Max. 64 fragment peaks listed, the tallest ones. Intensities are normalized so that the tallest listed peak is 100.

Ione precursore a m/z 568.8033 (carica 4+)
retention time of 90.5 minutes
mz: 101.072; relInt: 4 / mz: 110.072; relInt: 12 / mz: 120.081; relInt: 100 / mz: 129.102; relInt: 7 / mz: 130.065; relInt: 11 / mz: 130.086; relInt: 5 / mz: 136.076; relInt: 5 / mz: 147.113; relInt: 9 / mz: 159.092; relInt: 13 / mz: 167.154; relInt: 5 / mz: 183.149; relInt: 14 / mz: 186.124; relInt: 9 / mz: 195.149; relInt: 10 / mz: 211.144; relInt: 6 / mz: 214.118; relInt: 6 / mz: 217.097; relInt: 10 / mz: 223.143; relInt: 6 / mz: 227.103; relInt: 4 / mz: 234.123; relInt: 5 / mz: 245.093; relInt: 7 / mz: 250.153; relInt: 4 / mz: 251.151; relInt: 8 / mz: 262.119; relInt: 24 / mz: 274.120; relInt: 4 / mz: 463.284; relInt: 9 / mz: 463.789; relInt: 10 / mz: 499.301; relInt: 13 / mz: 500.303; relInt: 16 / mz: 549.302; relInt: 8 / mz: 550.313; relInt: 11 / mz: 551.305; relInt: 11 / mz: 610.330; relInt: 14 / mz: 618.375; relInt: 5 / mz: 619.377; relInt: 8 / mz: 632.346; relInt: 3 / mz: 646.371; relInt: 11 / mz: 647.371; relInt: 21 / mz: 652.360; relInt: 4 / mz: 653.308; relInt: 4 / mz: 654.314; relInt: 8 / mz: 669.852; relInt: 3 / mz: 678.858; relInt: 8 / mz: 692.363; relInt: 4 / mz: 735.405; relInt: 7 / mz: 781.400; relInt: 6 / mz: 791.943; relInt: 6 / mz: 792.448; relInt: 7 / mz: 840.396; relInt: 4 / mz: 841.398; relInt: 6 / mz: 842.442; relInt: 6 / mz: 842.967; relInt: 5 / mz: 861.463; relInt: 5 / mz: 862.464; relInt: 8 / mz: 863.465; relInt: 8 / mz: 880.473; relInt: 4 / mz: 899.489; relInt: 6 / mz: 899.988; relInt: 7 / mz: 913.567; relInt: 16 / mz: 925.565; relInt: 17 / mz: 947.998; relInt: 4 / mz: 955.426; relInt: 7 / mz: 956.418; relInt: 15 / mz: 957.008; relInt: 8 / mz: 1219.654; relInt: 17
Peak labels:
147.113	y1
652.360	y5
781.400	y6
880.473	y7
1219.654	y10
610.330	y10++
678.858	y11++
735.405	y12++
791.943	y13++
899.489	y15++
262.119	b2
129.102	y1-H2O
130.086	y1-NH3
862.464	y7-H2O
669.852	y11-H2O++
947.998	y16-NH3++
245.093	b2-NH3
234.123	a2
110.072	immonium H
120.081	immonium F
792.448	y13++ isotope
863.465	y7-H2O isotope
899.988	y15++ isotope
Peptide: FNVNNTILHPEIVECRVFK
Match probability: 99%
Theoretical neutral mass: 2271.1834 Da
Matched intensity: 44%
Backbone bonds with an ion: 10 of 18
Protein: Xaa-Pro dipeptidase (Pepd, Q11136)
Residues: 169-187

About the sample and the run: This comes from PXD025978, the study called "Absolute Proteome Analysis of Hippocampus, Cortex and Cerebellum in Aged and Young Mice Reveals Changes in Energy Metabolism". Source organism: Mus musculus. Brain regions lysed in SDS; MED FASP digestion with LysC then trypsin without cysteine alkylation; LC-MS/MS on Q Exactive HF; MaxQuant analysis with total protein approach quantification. Peptides were generated by digestion with trypsin. The instrument was Q Exactive HF, and the fragmentation method was HCD.